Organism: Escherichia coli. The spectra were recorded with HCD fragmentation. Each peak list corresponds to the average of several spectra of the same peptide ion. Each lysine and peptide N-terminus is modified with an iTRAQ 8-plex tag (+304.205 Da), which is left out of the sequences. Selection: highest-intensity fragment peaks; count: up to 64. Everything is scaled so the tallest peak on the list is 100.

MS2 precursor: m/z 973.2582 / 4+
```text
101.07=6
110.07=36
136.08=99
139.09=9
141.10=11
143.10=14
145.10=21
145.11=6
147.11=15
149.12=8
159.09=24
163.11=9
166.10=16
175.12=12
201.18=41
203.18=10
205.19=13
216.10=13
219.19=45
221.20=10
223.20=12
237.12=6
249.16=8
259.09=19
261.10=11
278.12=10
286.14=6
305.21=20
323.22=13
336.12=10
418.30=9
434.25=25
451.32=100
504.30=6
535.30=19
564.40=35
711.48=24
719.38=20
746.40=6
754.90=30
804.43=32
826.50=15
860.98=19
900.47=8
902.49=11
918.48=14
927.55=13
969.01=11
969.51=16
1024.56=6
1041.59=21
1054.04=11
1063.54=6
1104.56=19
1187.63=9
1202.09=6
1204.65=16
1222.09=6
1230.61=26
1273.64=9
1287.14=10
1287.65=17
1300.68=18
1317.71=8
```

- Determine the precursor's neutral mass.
  The m/z less the proton mass (1.00728), all multiplied by 4, is 3889.004 Da.

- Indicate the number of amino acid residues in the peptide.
  The peptide has 29 residues.

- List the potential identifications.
  ETPNATWPVHAVITN[Deamidated]STYDGLLYNTDFIK
Certainty: 99%

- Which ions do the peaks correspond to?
  451.32 y1
136.08 imm(Y)
110.07 imm(H)
564.40 y2
804.43 b12²⁺
754.90 b11²⁺
1230.61 b20²⁺
434.25 b1
711.48 y3
159.09 imm(W)
1041.59 y6
305.21 intact tag
719.38 b10²⁺
860.98 b13²⁺
1104.56 b7
535.30 b2
1300.68 b9
1287.65 b21²⁺ isotope
969.51 b15²⁺ isotope
1204.65 y7
826.50 y4
918.48 b6
927.55 y5
216.10 NT internal
902.49 b14-H2O²⁺
1054.04 b17-H2O²⁺
969.01 b15²⁺
336.12 YDG internal
278.12 YN internal
1287.14 b21²⁺
1187.63 y7-NH3
1317.71 y8
900.47 b6-H2O
286.14 DGL internal
746.40 b4
504.30 PVHAV internal
1024.56 y6-NH3
1202.09 b19²⁺
1222.09 b20-NH3²⁺